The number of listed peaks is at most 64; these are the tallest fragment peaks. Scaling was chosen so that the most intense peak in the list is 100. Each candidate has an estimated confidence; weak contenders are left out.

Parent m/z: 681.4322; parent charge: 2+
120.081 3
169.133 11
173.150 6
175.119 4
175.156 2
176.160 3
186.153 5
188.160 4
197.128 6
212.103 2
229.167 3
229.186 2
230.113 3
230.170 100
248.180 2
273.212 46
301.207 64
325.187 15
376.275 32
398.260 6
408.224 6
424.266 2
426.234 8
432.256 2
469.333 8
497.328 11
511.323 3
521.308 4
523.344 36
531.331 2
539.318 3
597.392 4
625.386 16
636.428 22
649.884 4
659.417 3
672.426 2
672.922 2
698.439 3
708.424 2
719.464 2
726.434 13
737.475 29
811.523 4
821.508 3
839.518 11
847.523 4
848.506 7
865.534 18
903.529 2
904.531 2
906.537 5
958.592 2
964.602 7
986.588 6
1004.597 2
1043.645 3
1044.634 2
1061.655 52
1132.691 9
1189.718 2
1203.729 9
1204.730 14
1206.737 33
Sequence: (tmt)-APVQTLFK(tmt)
Est. probability: 0.99
Close rivals: none in contention
Modified residues: a TMT 6/10/11-plex tag on the N-terminus and a TMT 6/10/11-plex tag on K8; Explained intensity: 81%; Bond coverage: 7 of 7; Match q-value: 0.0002; Observed mass: 1360.850 Da; Order not fixed by the main ion series: none
Marked peaks: y1 = 376.275, y2 = 523.344, y3 = 636.428, y4 = 737.475, y5 = 865.534, y6 = 964.602, y7 = 1061.655, y7^2 = 531.331, b1 = 301.207, b2 = 398.260, b3 = 497.328, b4 = 625.386, b5 = 726.434, b6 = 839.518, b7 = 986.588, y4-H2O = 719.464, y5-H2O = 847.523, y5-NH3 = 848.506, y5-H2O^2 = 424.266, y7-H2O = 1043.645, y7-NH3 = 1044.634, b5-H2O = 708.424, b6-H2O = 821.508, a1 = 273.212, a3 = 469.333, a4 = 597.392, a5 = 698.439, a6 = 811.523, a7 = 958.592, parent-H2O^2 = 672.426, parent-NH3^2 = 672.922, int(PV-CO) = 169.133, int(PV) = 197.128, int(QT-H2O) = 212.103, int(QT) = 230.113, int(PVQ) = 325.187, int(PVQT) = 426.234, int(PVQTL) = 539.318, Imm-F = 120.081, tag ion = 230.170

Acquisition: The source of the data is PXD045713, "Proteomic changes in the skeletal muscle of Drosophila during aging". Species of origin: Drosophila melanogaster. The sample: run type: fraction series; strain: w1118; material: thorax (skeletal muscle), male; mixed conditions: age 1 week and 8 weeks; fraction: 10. Digestion enzyme: trypsin. Acquired on Orbitrap Fusion with HCD.